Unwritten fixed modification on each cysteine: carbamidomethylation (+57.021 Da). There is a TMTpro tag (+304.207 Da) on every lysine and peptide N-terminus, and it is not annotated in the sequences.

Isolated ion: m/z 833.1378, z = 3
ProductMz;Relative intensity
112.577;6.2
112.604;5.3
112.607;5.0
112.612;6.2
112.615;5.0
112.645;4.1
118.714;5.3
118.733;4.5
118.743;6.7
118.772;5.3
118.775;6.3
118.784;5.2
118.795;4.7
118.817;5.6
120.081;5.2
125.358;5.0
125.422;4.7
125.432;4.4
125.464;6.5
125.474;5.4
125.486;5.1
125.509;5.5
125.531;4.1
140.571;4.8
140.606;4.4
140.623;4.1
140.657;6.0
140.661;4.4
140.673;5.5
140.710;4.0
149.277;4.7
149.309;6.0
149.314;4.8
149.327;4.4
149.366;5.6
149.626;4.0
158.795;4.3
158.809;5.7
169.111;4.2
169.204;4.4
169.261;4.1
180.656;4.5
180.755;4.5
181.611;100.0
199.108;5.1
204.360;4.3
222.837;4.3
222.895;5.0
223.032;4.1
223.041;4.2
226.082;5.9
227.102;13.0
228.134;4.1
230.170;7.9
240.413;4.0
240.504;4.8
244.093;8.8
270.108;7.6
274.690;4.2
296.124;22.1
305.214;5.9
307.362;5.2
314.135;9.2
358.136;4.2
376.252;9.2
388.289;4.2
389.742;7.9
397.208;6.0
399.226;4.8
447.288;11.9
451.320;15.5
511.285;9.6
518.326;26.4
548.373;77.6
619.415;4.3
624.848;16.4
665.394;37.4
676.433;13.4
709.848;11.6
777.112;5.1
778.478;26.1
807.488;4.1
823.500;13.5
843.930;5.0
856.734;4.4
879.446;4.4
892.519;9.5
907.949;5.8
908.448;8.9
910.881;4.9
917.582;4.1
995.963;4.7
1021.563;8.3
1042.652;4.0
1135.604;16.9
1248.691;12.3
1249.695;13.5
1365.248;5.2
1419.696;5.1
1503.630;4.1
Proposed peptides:
#1 AAAFLNENLPESIFGAPK (prob. 0.99)
Mods: only the fixed ones; Chemical formula: C103[13C]14H183N23[15N]4O32; Monoisotopic mass: 2496.3874 Da; Error: +1.7 ppm; Share of listed intensity explained: 40%; Observed mass: 2496.392 Da; Cleavage: one end was not made by the enzyme
Assignments: imm F at 120.081 | y2++ at 274.690 | internal PES-H2O at 296.124 | tag ion at 305.214 | internal PES at 314.135 | internal NEN at 358.136 | b1 at 376.252 | b2 at 447.288 | y1 at 451.320 | b3 at 518.326 | y2 at 548.373 | y3 at 619.415 | b4 at 665.394 | y4 at 676.433 | b5 at 778.478 | y5 at 823.500 | b6 at 892.519 | b7 at 1021.563 | b8 at 1135.604 | b9 at 1248.691 | b9 M+1 at 1249.695

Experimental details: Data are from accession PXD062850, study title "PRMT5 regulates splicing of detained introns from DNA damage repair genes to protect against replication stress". The sample was taken from Homo sapiens. Recorded for this sample: material: Merkel cell carcinoma cells. Protease for the digest: trypsin. Fragmentation by HCD; spectra measured on Orbitrap Eclipse.